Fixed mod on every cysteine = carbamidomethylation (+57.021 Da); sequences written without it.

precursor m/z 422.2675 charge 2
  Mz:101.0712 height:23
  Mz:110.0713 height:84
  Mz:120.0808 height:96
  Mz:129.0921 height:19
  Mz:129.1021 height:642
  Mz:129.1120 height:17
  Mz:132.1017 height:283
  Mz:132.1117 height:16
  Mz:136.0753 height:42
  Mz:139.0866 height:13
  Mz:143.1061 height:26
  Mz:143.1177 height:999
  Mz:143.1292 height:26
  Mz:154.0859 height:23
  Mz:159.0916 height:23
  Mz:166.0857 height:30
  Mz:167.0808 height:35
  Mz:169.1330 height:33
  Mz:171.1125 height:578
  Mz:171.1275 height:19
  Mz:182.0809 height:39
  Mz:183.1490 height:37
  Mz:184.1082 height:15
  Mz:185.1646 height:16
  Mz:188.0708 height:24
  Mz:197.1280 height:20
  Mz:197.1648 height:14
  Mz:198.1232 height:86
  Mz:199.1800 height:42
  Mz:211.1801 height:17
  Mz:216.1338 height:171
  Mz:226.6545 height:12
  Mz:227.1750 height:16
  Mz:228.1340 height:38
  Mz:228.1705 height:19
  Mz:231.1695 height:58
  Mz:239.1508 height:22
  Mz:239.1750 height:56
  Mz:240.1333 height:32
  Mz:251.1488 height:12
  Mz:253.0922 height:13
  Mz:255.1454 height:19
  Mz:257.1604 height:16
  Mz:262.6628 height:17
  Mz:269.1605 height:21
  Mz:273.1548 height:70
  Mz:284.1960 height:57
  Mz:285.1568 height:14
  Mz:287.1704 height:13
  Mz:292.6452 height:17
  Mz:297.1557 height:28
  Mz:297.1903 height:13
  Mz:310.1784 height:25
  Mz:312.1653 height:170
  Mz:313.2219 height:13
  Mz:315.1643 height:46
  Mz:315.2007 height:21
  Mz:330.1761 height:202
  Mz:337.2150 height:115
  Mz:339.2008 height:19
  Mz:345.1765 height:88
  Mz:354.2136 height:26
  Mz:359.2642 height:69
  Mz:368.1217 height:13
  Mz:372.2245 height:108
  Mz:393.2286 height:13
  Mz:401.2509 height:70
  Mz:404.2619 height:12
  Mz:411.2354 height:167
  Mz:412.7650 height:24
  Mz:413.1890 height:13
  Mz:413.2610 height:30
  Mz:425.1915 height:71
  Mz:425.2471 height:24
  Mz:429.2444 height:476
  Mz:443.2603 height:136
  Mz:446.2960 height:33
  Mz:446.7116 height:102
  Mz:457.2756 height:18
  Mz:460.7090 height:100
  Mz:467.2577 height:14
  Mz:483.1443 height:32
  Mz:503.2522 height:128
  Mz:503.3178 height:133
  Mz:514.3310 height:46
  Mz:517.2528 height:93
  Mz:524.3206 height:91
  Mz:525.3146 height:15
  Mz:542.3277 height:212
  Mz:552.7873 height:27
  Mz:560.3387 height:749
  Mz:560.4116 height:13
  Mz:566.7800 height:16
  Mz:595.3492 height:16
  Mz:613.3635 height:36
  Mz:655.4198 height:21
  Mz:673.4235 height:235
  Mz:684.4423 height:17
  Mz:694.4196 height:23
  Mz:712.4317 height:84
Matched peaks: 143.1177 (a2) | 560.3387 (y6) | 171.1125 (b2) | 132.1017 (y1) | 673.4235 (y7) | 542.3277 (y6-H2O) | 330.1761 (int(GGSK)) | 216.1338 (int(SK)) | 503.3178 (y5) | 337.2150 (y7 2+) | 372.2245 (int(GSKV)) | 198.1232 (int(SK-H2O)) | 712.4317 (b8) | 273.1548 (int(GSK)) | 359.2642 (y3) | 231.1695 (y2) | 284.1960 (b3) | 315.1643 (int(LGGS)) | 199.1800 (int(LL-CO)) | 228.1340 (int(LGG)) | 613.3635 (b7) | 446.2960 (y4) | 413.2610 (precursor-H2O 2+) | 694.4196 (b8-H2O) | 315.2007 (int(SKV)) | 255.1454 (int(GSK-H2O)) | 228.1705 (int(KV)) | 684.4423 (a8) | 595.3492 (b7-H2O) | 227.1750 (int(LL)) | 467.2577 (b6-H2O) | 297.1903 (int(SKV-H2O))
Best match: GLLGGSKVL
Reliability: 0.99
Other possibilities: none
Elemental formula: C38H70N10O11
Calculated mass: 842.5226 Da
Error: -2.5 ppm
Matched intensity: 55%
Bond coverage: 7 of 8
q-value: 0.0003
From protein: 1-acyl-sn-glycerol-3-phosphate acyltransferase delta (AGPAT4, Q9NRZ5)
Protein positions: 113-121
Organism: Homo sapiens
Measured neutral mass: 842.520 Da
Order not shown by the fragments: G1-L2

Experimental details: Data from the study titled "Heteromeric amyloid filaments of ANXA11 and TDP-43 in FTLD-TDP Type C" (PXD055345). The sample was sourced from Homo sapiens. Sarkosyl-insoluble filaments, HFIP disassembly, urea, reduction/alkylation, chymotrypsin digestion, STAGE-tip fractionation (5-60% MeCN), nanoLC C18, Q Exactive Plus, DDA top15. Conditions of this sample: material: prefrontal cortex, sarkosyl-insoluble filament extract; clinical group: FTLD-TDP type C; extract: sarkosyl-insoluble, chymotrypsin digest; fraction: 4. The digest was prepared with chymotrypsin. Precursors were fragmented using HCD; instrument: Q Exactive Plus.